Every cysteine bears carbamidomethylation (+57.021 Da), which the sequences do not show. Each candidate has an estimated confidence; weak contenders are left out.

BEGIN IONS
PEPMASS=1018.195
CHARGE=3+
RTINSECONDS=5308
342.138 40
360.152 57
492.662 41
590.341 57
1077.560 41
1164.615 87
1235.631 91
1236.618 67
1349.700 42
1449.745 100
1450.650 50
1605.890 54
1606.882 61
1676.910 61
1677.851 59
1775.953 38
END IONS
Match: SNTGIYAQVIDDVAGVTLASASTLDKEVSK
Chance of being right: 90%
Modified residues: none
Matched intensity: 73%
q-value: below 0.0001
Protein match: Large ribosomal subunit protein uL18 (rplR, Q97SU6)
Species: Streptococcus pneumoniae
Order not fixed by the main ion series: S1-G4, I5-D12, G15-V16, T17-L18, A21-D25, K26-K30
Fragment annotation: 342.138: b4-H2O; 360.152: b4; 590.341: y5; 1077.560: y10; 1164.615: y11; 1235.631: y12; 1449.745: y14; 1605.890: y16; 1606.882: y16 M+1; 1676.910: y17; 1775.953: y18

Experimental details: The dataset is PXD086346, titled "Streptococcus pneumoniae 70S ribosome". Sample source (organism): Streptococcus pneumoniae TIGR4. Recorded for this sample: strain: TIGR4; material: purified 70S ribosome; genotype: wild type; extract: in-gel trypsin digest, three gel slices. The peptides come from proteins digested with trypsin. The measurements were made on Q Exactive HF.